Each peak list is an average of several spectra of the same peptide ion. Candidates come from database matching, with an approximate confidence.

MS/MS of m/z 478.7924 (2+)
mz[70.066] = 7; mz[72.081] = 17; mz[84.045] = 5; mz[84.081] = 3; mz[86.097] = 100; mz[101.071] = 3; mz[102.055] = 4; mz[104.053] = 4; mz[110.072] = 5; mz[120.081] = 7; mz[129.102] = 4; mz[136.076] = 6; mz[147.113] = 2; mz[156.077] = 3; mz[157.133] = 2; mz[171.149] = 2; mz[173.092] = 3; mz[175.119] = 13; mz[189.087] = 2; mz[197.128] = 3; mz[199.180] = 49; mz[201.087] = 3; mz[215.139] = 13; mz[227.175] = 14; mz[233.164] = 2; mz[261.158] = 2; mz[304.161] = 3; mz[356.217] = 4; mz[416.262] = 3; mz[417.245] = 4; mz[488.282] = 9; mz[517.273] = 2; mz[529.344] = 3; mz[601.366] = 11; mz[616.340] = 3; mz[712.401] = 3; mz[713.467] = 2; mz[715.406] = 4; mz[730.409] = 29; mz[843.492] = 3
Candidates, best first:
  LIELALER: 0.90
Calculated mass: 955.5702 Da
Intensity explained: 69%
Annotation: 175.12 = y1 | 304.16 = y2 | 417.25 = y3 | 488.28 = y4 | 601.37 = y5 | 730.41 = y6 | 843.49 = y7 | 227.18 = b2 | 356.22 = b3 | 712.40 = y6-H2O | 199.18 = a2 | 84.05 = immonium E-H2O | 86.10 = immonium L/I | 102.06 = immonium E

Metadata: Species of origin: Escherichia coli. Ions fragmented via HCD.